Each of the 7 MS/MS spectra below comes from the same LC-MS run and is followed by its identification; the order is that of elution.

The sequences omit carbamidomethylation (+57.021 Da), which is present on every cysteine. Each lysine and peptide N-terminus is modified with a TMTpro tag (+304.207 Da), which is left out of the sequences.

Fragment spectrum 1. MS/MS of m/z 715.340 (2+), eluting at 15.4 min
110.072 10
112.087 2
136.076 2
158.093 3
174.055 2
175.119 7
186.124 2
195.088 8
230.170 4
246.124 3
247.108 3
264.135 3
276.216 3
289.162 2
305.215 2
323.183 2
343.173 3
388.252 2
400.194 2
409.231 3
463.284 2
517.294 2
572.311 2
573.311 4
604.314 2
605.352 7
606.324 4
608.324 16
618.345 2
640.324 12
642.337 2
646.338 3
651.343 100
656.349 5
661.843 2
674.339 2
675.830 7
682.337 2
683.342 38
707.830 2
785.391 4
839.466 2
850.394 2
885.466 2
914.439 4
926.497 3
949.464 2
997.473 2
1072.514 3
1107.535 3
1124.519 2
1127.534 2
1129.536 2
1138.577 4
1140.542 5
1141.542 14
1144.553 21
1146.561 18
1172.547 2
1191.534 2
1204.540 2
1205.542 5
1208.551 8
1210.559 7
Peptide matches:
  M(ox)EEM(ox)GVQGGR (fairly confident, 90%)
PTMs: oxidation on M1 and oxidation on M4
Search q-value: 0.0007
Protein match: Protein CASC3 (CASC3, O15234)
Protein positions: 509-518
Protein's organism: Homo sapiens
Fragment assignments:
175.12,y1
289.16,y3
573.31,y6
158.09,y1-NH3
400.19,y4-NH3
656.35,y7-CH4SO
785.39,y8-CH4SO
517.29,b2-CH4SO
646.34,b3-CH4SO
850.39,b5-CH4SO
949.46,b6-CH4SO
682.34,a3
683.34,prec-CH4SO^2
112.09,imm R-NH3
305.22,intact tag

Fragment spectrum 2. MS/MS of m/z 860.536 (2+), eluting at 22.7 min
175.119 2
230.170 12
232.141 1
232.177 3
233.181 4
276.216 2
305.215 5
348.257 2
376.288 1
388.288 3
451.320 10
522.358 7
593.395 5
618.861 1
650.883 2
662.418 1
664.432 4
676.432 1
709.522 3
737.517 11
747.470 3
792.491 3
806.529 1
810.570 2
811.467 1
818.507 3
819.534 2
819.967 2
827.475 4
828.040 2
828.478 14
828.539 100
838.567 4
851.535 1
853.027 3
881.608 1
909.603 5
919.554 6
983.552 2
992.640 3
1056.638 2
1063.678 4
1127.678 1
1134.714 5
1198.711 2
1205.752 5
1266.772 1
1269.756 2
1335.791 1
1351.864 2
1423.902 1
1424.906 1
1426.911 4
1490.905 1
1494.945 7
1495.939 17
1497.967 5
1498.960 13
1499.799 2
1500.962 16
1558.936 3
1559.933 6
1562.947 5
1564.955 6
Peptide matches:
  KTAM(ox)AAAK (confident, 99%)
PTMs: oxidation on M4
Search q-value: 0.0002
Protein match: Large ribosomal subunit protein eL24 (RPL24, P83731)
Protein positions: 124-131
Protein's organism: Homo sapiens
Fragment assignments:
451.32,y1
522.36,y2
593.40,y3
664.43,y4
811.47,y5
983.55,y7
737.52,b1
838.57,b2
909.60,b3
1056.64,b4
1127.68,b5
1198.71,b6
1269.76,b7
747.47,y5-CH4SO
818.51,y6-CH4SO
919.55,y7-CH4SO
992.64,b4-CH4SO
1063.68,b5-CH4SO
1134.71,b6-CH4SO
1205.75,b7-CH4SO
709.52,a1
810.57,a2
881.61,a3
828.54,prec-CH4SO^2
851.54,prec-H2O^2
305.22,intact tag

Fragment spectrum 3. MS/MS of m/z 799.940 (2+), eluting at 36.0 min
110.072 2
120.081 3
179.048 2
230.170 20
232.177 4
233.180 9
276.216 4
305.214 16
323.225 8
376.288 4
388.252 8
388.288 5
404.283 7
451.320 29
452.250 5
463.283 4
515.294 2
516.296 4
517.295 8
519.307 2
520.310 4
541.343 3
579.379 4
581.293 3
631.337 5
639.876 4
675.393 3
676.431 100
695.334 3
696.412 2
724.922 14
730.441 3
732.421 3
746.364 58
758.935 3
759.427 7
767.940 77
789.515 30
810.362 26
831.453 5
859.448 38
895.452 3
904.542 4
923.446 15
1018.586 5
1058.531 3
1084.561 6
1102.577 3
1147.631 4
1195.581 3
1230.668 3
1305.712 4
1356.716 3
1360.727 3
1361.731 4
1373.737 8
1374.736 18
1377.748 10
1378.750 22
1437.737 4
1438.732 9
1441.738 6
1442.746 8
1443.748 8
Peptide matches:
  M(ox)ENDLPQK (confident, 99%)
PTMs: oxidation on M1
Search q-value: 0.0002
Protein match: Lymphocyte function-associated antigen 3 (CD58, P19256)
Protein positions: 177-184
Protein's organism: Homo sapiens
Fragment assignments:
451.32,y1
579.38,y2
676.43,y3
789.52,y4
904.54,y5
1018.59,y6
1147.63,y7
452.25,b1
581.29,b2
695.33,b3
810.36,b4
923.45,b5
517.30,b2-CH4SO
631.34,b3-CH4SO
746.36,b4-CH4SO
859.45,b5-CH4SO
1084.56,b7-CH4SO
895.45,a5
767.94,prec-CH4SO^2
305.21,intact tag

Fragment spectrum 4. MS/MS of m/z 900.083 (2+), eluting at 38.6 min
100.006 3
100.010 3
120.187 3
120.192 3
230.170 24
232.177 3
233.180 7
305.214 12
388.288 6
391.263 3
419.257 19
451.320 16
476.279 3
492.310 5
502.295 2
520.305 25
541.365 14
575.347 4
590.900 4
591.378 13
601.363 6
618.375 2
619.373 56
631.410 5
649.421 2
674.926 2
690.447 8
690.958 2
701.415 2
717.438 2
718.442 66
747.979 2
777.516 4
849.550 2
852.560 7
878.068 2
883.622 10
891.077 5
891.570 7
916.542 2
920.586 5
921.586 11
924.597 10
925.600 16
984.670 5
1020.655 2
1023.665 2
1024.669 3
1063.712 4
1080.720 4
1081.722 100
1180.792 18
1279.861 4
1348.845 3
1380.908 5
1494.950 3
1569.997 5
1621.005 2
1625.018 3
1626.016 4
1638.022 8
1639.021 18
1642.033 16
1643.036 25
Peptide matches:
  NTVVPTKK (confident, 99%)
PTMs: only the fixed ones
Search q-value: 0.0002
Protein match: Endoplasmic reticulum chaperone BiP (HSPA5, P11021)
Protein positions: 440-447
Protein's organism: Homo sapiens
Fragment assignments:
451.32,y1
883.62,y2
984.67,y3
1081.72,y4
541.37,y4^2
1180.79,y5
590.90,y5^2
1279.86,y6
1380.91,y7
690.96,y7^2
419.26,b1
520.31,b2
619.37,b3
718.44,b4
916.54,b6
1348.85,b7
674.93,b7^2
1063.71,y4-H2O
502.30,b2-H2O
601.36,b3-H2O
701.42,b4-NH3
391.26,a1
492.31,a2
591.38,a3
690.45,a4
891.08,prec-H2O^2
891.57,prec-NH3^2
631.41,internal PTK
305.21,intact tag

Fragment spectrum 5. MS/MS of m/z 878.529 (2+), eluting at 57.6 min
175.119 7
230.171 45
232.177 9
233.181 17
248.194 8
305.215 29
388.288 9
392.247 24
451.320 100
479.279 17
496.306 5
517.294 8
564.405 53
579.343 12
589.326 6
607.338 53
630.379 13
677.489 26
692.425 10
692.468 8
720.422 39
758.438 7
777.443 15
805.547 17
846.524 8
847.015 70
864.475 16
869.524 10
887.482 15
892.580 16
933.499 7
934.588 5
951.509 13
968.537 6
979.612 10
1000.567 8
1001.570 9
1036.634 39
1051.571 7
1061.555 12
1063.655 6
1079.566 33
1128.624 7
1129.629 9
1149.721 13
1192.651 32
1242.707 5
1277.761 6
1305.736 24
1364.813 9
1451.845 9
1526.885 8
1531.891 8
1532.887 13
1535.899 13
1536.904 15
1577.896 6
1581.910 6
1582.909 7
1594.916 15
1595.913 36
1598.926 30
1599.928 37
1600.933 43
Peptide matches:
  SSQIGSSQLLK (confident, 99%)
PTMs: only the fixed ones
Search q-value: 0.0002
Protein match: KAT8 regulatory NSL complex subunit 3 (KANSL3, Q9P2N6)
Protein positions: 554-564
Protein's organism: Homo sapiens
Fragment assignments:
451.32,y1
564.41,y2
677.49,y3
805.55,y4
892.58,y5
979.61,y6
1036.63,y7
1149.72,y8
1364.81,y10
392.25,b1
479.28,b2
607.34,b3
720.42,b4
777.44,b5
864.48,b6
951.51,b7
1079.57,b8
1192.65,b9
1305.74,b10
589.33,b3-H2O
933.50,b7-H2O
1061.56,b8-H2O
579.34,a3
692.43,a4
1051.57,a8
869.52,prec-H2O^2
305.22,intact tag

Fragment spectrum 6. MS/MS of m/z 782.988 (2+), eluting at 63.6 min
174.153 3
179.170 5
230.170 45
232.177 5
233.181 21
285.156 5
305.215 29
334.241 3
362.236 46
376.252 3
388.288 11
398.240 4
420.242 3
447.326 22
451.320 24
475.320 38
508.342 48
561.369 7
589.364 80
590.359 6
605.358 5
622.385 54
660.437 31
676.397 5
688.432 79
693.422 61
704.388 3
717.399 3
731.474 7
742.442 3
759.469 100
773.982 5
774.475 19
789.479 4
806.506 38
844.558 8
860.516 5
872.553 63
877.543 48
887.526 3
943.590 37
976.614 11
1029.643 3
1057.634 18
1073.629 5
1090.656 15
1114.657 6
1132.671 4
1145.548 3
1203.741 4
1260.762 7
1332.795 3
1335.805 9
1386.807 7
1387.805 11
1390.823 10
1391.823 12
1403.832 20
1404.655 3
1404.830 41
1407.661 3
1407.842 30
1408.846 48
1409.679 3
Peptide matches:
  GINVALANGK (confident, 99%)
PTMs: only the fixed ones
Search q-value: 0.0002
Protein match: Protein FAM3C (FAM3C, Q92520)
Protein positions: 103-112
Protein's organism: Homo sapiens
Fragment assignments:
451.32,y1
508.34,y2
622.39,y3
693.42,y4
806.51,y5
877.54,y6
976.61,y7
1090.66,y8
1203.74,y9
362.24,b1
475.32,b2
589.36,b3
688.43,b4
759.47,b5
872.55,b6
943.59,b7
1057.63,b8
1114.66,b9
605.36,y3-NH3
676.40,y4-NH3
789.48,y5-NH3
860.52,y6-NH3
1073.63,y8-NH3
742.44,b5-NH3
334.24,a1
447.33,a2
561.37,a3
660.44,a4
731.47,a5
844.56,a6
1029.64,a8
773.98,prec-H2O^2
774.48,prec-NH3^2
285.16,internal NVA
398.24,internal INVA
305.22,intact tag

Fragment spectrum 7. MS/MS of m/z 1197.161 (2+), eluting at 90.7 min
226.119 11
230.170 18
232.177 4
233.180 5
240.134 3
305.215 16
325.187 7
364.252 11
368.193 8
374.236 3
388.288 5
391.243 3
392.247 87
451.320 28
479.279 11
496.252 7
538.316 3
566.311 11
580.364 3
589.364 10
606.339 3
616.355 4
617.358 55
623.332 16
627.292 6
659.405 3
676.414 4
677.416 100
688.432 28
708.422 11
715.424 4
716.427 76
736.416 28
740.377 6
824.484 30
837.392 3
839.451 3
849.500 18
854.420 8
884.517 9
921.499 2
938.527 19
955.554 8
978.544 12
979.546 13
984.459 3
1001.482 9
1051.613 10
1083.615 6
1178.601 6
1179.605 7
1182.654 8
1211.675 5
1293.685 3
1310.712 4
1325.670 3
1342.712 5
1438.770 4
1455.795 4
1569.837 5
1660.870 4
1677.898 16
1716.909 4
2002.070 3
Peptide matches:
  SPQVPAAQQMLNFPEK (confident, 99%)
PTMs: only the fixed ones
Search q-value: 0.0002
Protein match: SWI/SNF complex subunit SMARCC1 (SMARCC1, Q92922)
Protein positions: 573-588
Protein's organism: Homo sapiens
Fragment assignments:
451.32,y1
580.36,y2
677.42,y3
824.48,y4
938.53,y5
1051.61,y6
1182.65,y7
1310.71,y8
1438.77,y9
1677.90,y12
839.45,y12^2
2002.07,y15
392.25,b1
617.36,b3
716.43,b4
884.52,b6
955.55,b7
1083.62,b8
1211.68,b9
1342.71,b10
1455.80,b11
1569.84,b12
1716.91,b13
659.41,y3-H2O
921.50,y5-NH3
1293.69,y8-NH3
1660.87,y12-NH3
364.25,a1
589.36,a3
688.43,a4
226.12,internal PQ
240.13,internal PAA
325.19,internal PQV
368.19,internal PAAQ
496.25,internal PAAQQ
627.29,internal PAAQQM
305.22,intact tag

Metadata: Cells lysed in strong lysis buffer, trypsin digestion, TMT labelling, glycopeptide enrichment with phenylboronic acid beads (glyco proteome), off-line pre-fractionation, nano-LC-MS/MS on Orbitrap (Q Exactive Plus / Exploris 480). Recorded for this sample: organism: Homo sapiens; influenza A virus; strain: A549; material: cells; fraction: F14. Proteolysis: trypsin. How were the ions fragmented? By HCD.